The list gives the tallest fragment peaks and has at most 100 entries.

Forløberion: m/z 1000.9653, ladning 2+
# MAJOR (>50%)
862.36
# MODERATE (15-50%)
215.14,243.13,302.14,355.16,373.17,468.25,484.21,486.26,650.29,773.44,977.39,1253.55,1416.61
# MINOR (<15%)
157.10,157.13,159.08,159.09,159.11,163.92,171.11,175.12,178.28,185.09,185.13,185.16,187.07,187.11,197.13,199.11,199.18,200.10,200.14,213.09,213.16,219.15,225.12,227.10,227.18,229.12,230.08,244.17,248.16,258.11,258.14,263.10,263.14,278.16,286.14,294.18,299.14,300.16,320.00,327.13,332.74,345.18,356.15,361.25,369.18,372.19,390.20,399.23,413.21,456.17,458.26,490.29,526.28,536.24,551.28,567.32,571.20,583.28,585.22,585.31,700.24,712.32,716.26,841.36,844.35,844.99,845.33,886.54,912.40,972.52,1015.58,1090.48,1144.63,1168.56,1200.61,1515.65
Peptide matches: {"SVDALVYYIDPDNEEMK": "99%"}
Modifications: none | Matched intensity: 54% | Backbone bonds with an ion: 12 of 16
Peak assignments:
mz,ion
157.13,int AL-CO
159.08,int DA-CO
159.11,a2
185.09,int DP-CO
185.13,int AL
185.16,int LV-CO
187.07,int DA
187.11,b2
213.09,int DP
213.16,int LV
229.12,int ID
230.08,int DN
263.14,int VY
278.16,y2
286.14,int VDA
300.16,int DAL
302.14,b3
327.13,int PDN
345.18,a4
355.16,b4-H2O
373.17,b4
399.23,int VDAL
456.17,int PDNE
458.26,a5
468.25,b5-H2O
486.26,b5
536.24,y4
567.32,b6-H2O
585.22,int PDNEE
650.29,y5
716.26,int PDNEEM
844.35,y7-H2O
862.36,y7
977.39,y8
1090.48,y9
1253.55,y10
1416.61,y11

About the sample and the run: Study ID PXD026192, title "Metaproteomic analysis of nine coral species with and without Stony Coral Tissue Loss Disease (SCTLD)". Sample conditions: organism: Pseudodiploria strigosa; material: coral nubbin (tissue with skeleton). The digesting enzyme was trypsin. Tandem mass spectra were obtained on Orbitrap Fusion Lumos.